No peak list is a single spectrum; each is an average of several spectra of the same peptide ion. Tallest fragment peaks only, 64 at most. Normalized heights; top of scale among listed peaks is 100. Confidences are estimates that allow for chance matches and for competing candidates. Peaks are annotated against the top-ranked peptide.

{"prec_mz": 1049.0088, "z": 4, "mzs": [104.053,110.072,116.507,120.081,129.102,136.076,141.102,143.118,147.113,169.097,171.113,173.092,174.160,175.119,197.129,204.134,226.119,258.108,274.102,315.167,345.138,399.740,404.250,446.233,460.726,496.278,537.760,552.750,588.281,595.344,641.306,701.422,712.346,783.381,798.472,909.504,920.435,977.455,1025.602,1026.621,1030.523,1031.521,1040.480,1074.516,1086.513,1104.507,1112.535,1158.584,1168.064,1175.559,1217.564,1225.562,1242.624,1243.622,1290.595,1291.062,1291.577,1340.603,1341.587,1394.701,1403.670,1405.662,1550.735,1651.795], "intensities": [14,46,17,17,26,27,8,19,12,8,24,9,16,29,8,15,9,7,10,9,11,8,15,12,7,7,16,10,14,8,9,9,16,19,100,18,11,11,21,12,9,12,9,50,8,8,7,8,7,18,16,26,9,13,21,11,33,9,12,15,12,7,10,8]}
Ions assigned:
  147.113 y1 +K
  204.134 y2 +G
  404.250 y4 +TV
  701.422 y7 +PTV
  798.472 y8 +P
  399.740 y8++
  1025.602 y10 +VQ
  1030.523 y28+++
  1104.507 b11
  552.750 b11++
  1217.564 b12 +I
  1341.587 b24++
  129.102 y1-H2O
  909.504 y9-NH3
  258.108 int ADA
  315.167 int SNI
  496.278 int PPTVT
  595.344 int PPTVTV
  104.053 imm(M)
  110.072 imm(H)
  136.076 imm(Y)
  1026.621 y10 iso1
Leading candidate: KPADAESYGNAIYIANHQN[Deamidated]N[Deamidated]YDMVTASNIVQPPTVTVGK, probability 10%; alternatively KPADAESYGNAIYIAN[Deamidated]HQN[Deamidated]NYDMVTASNIVQPPTVTVGK, probability 10%; alternatively KPADAESYGNAIYIAN[Deamidated]HQNN[Deamidated]YDMVTASNIVQPPTVTVGK, probability 10%; alternatively KPADAESYGNAIYIANHQN[Deamidated]NYDMVTASN[Deamidated]IVQPPTVTVGK, probability 10%; alternatively another sequence or form, probability 60%
The doubt is over which residue is modified.

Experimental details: Organism of origin: Escherichia coli. Fragmentation = HCD.